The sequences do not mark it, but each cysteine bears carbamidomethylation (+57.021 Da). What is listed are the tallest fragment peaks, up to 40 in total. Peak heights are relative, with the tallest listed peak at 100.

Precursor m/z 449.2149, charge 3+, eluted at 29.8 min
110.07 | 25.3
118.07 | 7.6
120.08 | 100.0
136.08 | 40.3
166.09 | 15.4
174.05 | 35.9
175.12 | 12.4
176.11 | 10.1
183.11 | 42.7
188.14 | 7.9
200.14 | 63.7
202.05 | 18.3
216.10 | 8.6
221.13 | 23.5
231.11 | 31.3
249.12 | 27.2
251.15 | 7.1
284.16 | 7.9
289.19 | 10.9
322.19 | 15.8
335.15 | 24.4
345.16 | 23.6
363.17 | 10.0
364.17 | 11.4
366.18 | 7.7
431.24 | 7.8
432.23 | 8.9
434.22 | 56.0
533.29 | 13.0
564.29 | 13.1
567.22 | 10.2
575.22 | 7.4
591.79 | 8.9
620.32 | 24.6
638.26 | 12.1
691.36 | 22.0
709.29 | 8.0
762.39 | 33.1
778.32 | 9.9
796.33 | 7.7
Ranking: {"W(+31.99)DLHAASVVCR": 0.90}
Intensity explained: 30%
Bonds covered: 8 of 10
Taxon: Homo sapiens
Observed mass: 1344.623 Da
Fragment ions: 434.22 [y3], 762.39 [y7], 110.07 [immonium H], 620.32 [y5], 335.15 [y2], 691.36 [y6], 322.19 [int(LHA)], 564.29 [y10 2+], 533.29 [y4], 175.12 [y1], 366.18 [int(DLH)]

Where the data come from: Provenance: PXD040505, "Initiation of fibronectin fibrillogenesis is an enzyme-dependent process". Sample from Homo sapiens. Cleaved with trypsin. Fragmentation was carried out by HCD.